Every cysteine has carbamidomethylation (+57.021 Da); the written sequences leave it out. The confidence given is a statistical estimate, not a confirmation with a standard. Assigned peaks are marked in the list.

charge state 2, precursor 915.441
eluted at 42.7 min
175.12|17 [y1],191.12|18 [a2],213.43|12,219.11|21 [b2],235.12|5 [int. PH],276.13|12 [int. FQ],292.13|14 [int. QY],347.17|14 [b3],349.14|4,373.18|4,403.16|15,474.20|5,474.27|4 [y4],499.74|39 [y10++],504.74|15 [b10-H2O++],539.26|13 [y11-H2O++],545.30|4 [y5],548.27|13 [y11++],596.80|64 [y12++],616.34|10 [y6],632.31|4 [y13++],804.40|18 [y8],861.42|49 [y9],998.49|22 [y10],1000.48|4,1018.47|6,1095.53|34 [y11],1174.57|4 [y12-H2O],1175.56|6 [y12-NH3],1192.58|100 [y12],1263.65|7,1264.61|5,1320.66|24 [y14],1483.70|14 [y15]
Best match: AFQYGAPPHGGMAAGIER (99%)
Mods: none
Chemical formula: C81H120N24O23S
Bond coverage: 13 of 17
Neutral mass: 1828.867 Da
Stretches of unproven order: A1-F2, G11-M12, G15-E17

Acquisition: The sample was taken from Hyphomicrobium sp. MC8b. Experimental condition: strain: MC8b; material: cells; medium: mineral minimal medium; time: exponential phase; genome: PRJEB40967. Protease used: trypsin. The mass spectrometer used for acquisition was Q Exactive HF.